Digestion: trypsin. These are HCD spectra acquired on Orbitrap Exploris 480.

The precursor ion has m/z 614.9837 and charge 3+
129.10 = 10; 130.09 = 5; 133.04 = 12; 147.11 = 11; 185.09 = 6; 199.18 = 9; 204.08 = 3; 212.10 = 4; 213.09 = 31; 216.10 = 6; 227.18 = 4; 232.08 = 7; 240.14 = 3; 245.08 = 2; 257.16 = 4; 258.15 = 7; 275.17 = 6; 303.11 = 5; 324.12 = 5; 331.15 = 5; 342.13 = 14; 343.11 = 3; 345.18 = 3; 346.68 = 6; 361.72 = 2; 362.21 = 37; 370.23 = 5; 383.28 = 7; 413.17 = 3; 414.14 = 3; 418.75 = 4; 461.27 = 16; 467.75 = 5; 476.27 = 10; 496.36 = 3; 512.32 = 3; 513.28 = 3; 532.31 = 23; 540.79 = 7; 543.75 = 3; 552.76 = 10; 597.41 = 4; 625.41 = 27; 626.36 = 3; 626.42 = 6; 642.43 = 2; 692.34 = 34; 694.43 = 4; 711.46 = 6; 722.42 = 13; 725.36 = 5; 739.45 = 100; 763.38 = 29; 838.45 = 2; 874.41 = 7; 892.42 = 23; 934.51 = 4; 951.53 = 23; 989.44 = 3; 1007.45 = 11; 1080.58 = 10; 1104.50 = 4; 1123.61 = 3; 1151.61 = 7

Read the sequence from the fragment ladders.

Converting the precursor at m/z 614.9837 (3+) to neutral mass gives 1841.929 Da.

y ladder, starting at 19.018 for water plus a proton, read from the C-terminus:
y1 147.11: +128.09 = K
y2 275.17: +128.06 = Q
y3 362.21: +87.04 = S
y4 461.27: +99.06 = V
y5 532.31: +71.04 = A
y6 692.34: +160.03 = C(+57.02)
y7 763.38: +71.04 = A
y8 892.42: +129.04 = E
y9 1007.45: +115.03 = D
y10 1104.50: +97.05 = P
MH+ exceeds the last y ion by 738.44, corresponding to a gap that this step does not resolve

From a start of one proton (1.007), the b ions read from the N-terminal end:
b2 227.18: +226.17 = maybe L/I + L/I
b3 383.28: +156.10 = R
b4 496.36: +113.08 = L/I
b5 625.41: +129.05 = E
b6 739.45: +114.04 = N
b8 951.53: +212.08 = a gap that may be D + P (this step gives no order)
b9 1080.58: +129.05 = E
b10 1151.61: +71.03 = A

What the steps support is (226.17 Da)RLENPDEAC[Carbamidomethyl]AVSQK; they leave the rest open. L = Leu or Ile.

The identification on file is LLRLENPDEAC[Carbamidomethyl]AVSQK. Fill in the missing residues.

226.17: LL, 226.168 by calculation
Its calculated mass is 1841.931 Da, and the precursor gives 1841.929.

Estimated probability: 99%
Peaks accounted for: 147.11 y1; 275.17 y2; 362.21 y3; 461.27 y4; 532.31 y5; 692.34 y6; 346.68 y6(2+); 763.38 y7; 892.42 y8; 1007.45 y9; 1104.50 y10; 552.76 y10(2+); 227.18 b2; 383.28 b3; 496.36 b4; 625.41 b5; 739.45 b6; 370.23 b6(2+); 418.75 b7(2+); 951.53 b8; 476.27 b8(2+); 1080.58 b9; 540.79 b9(2+); 1151.61 b10; 129.10 y1-18; 130.09 y1-17; 257.16 y2-18; 258.15 y2-17; 345.18 y3-17; 874.41 y8-18; 989.44 y9-18; 543.75 y10-18(2+); 722.42 b6-17; 361.72 b6-17(2+); 934.51 b8-17; 467.75 b8-17(2+); 199.18 a2; 597.41 a5; 711.46 a6; 1123.61 a10; 185.09 internal PD-28; 204.08 internal AC[Carbamidomethyl]-28; 212.10 internal NP; 213.09 internal PD; 216.10 internal SQ; 232.08 internal AC[Carbamidomethyl]; 245.08 internal DE; 303.11 internal AC[Carbamidomethyl]A; 324.12 internal PDE-18; 331.15 internal C[Carbamidomethyl]AV; 342.13 internal PDE; 413.17 internal PDEA; 512.32 internal LRLE; 513.28 internal RLEN; 133.04 imm. C(cam)